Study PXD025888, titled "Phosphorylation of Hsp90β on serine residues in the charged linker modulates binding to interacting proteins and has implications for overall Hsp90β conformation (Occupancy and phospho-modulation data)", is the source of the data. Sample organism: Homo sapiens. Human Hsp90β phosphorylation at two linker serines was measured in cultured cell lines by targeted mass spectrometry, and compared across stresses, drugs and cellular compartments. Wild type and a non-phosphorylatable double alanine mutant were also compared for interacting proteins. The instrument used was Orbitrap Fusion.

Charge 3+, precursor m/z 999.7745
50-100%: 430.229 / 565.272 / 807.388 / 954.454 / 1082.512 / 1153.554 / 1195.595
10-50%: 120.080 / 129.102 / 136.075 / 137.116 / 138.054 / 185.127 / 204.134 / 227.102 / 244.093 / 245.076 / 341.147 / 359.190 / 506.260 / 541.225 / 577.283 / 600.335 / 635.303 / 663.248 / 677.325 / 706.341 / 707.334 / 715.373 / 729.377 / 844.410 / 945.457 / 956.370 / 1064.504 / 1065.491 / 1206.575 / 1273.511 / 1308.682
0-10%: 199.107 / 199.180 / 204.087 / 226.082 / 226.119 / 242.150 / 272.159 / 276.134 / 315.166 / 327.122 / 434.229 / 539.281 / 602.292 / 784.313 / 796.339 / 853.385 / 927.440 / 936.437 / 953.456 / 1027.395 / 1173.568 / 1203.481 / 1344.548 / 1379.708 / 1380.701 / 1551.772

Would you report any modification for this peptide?
Yes. To be listed: a heavy SILAC label on K1, phosphorylation on S2 and a heavy SILAC label on R26.

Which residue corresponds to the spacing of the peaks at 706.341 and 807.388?
It works out to 101.047, which fits threonine (T) (residue mass 101.048).

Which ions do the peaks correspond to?
954.454	y8
565.272	b5-98
1082.512	y9
1195.595	y10
807.388	y7
120.080	immonium F
706.341	y6
506.260	y4
1065.491	y9-17
635.303	y5
663.248	b5
227.102	internal PE
1308.682	y11
185.127	y1
359.190	y3
341.147	internal PEN
1064.504	y9-18
541.225	internal PENAE
244.093	internal EN
707.334	y6 13C
434.229	b4-98
796.339	b15-98^2
242.150	internal LQ
199.107	internal PE-28
936.437	y8-18
1380.701	y12 13C
226.082	internal EN-18
276.134	internal QF
272.159	y2
953.456	y17-18^2
1551.772	y14
1379.708	y12

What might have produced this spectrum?
1. K[Label:13C(6)15N(2)]S[Phospho]PMMPENAENEGDALLQFTAEFSSR[Label:13C(6)15N(4)] (prob. 0.99)